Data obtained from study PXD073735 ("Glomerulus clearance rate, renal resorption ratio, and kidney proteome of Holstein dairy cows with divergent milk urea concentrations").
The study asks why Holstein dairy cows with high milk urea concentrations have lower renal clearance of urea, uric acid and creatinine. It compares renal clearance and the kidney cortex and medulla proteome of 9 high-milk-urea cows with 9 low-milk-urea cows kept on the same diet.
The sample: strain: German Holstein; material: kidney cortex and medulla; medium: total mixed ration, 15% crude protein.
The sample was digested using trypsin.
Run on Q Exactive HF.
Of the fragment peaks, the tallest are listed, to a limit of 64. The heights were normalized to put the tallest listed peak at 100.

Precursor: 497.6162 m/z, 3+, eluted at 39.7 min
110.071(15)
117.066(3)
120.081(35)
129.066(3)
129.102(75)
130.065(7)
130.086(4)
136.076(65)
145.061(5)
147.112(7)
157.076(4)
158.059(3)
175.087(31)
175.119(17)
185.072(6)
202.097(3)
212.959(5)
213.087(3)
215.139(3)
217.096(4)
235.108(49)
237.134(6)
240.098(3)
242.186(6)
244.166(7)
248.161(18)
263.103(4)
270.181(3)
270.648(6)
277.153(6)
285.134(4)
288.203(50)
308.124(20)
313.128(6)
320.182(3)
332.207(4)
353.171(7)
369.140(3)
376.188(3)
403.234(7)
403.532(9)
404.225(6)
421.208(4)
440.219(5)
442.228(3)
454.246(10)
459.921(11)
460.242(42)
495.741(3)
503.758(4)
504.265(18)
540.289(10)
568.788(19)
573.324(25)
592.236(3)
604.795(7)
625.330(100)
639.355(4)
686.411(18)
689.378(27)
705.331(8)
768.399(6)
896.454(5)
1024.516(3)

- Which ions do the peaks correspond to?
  {"175.119": "y1 +R", "288.203": "y2 +L", "404.225": "y6^2", "504.265": "y8^2 +AE", "568.788": "y9^2 +E", "625.330": "y10^2 +L", "689.378": "y11^2 +K", "459.921": "y11^3", "242.186": "b2 +IK", "120.081": "Imm-F"}

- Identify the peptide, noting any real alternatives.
  IKLEAERFESLR (confidence 99%)
Apparently also in the isolation window: SGYLLPDTK (2+, m/z 497.27): b2 145.061, y1 147.112, y2 248.161, b3 308.124, b4 421.208, y4 460.242, y5 573.324, y6 686.411